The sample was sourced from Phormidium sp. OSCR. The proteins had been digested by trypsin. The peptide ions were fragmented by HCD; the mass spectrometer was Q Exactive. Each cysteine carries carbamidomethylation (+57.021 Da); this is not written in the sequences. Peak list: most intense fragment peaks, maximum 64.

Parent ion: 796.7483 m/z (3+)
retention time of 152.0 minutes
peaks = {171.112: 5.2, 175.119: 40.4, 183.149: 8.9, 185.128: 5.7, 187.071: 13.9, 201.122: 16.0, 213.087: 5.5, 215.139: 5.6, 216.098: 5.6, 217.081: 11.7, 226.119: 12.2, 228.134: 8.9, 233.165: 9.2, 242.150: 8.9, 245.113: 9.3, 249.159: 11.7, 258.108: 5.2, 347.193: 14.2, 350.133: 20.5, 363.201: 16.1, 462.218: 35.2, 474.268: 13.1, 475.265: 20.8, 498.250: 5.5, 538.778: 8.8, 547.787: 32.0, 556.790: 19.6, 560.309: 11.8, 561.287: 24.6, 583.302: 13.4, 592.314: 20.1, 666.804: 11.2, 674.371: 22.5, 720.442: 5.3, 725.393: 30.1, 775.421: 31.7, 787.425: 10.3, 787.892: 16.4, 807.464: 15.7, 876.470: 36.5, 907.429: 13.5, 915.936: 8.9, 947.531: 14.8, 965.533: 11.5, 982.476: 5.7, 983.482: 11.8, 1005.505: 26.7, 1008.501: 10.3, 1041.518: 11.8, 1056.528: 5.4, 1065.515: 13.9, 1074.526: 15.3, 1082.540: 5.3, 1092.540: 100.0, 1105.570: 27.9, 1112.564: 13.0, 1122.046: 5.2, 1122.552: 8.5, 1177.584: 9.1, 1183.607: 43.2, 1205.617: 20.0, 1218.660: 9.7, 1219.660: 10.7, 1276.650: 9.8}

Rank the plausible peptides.
1. VGILHSLSGTM(ox)AISETTLVDAEK [0.99]

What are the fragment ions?
internal GI 171.112
internal AI 185.128
internal DA 187.071
internal SL 201.122
internal TL 215.139
internal SE 217.081
y3 347.193
y4 462.218
b10-H2O(2+) 474.268
b11-H2O(2+) 547.787
b11(2+) 556.790
y5 561.287
b12-H2O(2+) 583.302
b12(2+) 592.314
y6 674.371
b7 720.442
y7 775.421
b8 807.464
y8 876.470
b10-H2O 947.531
b10 965.533
y9 1005.505
y10-H2O 1074.526
y10 1092.540
b11 1112.564
b12 1183.607
y11 1205.617
y12 1276.650

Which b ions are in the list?
b7, b8, b10, b11 and b12.